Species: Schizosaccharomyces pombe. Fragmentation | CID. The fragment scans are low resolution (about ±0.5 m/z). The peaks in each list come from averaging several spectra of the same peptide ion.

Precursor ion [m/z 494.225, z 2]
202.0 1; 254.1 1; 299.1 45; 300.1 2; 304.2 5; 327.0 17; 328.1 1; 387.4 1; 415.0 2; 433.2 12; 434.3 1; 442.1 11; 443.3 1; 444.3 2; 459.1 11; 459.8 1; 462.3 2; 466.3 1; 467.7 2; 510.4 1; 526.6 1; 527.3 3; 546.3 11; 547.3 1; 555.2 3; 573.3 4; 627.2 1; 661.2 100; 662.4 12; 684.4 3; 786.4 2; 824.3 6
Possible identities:
1) YYDIEER (prob. 99%)
Mods: none | Calculated mass: 986.4345 Da | Bonds covered: 5 of 6 | Protein match: Nuclear bridge Ish domain protein les1 (les1, O94559) | Protein positions: 218-224 | Taxon: Schizosaccharomyces pombe | Order not shown by the fragments: E6-R7
Peak labels:
* 299.1 = a_2
* 304.2 = y_2
* 327.0 = b_2
* 415.0 = y_3-H2O
* 433.2 = y_3
* 434.3 = y_3 isotope
* 442.1 = b_3
* 443.3 = b_3 isotope
* 527.3 = a_4
* 546.3 = y_4
* 547.3 = y_4 isotope
* 555.2 = b_4
* 661.2 = y_5
* 684.4 = b_5
* 824.3 = y_6